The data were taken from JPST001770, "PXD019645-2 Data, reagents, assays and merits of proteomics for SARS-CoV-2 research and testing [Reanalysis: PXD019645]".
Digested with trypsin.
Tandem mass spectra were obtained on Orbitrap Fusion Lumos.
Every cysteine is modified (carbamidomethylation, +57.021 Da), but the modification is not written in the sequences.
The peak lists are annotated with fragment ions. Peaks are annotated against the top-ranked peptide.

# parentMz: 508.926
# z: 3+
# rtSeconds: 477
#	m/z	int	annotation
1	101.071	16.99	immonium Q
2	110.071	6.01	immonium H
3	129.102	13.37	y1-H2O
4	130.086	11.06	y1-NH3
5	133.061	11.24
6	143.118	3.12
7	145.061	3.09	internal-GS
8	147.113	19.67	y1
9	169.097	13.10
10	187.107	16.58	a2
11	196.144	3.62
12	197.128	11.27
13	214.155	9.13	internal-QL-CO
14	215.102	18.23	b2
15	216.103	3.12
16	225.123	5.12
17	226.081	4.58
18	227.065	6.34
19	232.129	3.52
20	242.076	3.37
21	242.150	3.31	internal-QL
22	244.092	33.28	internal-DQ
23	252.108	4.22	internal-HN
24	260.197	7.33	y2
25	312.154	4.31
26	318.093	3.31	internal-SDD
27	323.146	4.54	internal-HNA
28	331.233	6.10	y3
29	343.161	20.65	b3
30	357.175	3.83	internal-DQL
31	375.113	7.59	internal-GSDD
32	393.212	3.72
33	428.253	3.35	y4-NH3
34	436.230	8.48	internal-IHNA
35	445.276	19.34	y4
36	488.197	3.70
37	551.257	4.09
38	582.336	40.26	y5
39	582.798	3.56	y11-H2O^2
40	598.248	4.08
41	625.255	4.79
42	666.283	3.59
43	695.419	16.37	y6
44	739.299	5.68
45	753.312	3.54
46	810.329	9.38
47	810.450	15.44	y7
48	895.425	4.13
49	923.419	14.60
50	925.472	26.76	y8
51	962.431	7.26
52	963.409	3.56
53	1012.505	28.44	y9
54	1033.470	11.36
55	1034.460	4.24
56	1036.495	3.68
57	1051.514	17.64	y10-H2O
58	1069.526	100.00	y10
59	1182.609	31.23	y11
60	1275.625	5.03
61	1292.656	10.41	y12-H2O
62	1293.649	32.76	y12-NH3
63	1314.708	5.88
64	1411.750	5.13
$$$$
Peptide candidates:
1) VDQLGSDDIHNALK, 0.99
PTMs: none
Molecular formula: C64H105N19O24
Share of listed intensity explained: 76%
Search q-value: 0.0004
Measured neutral mass: 1523.756 Da
Order taken from the database: V1-D2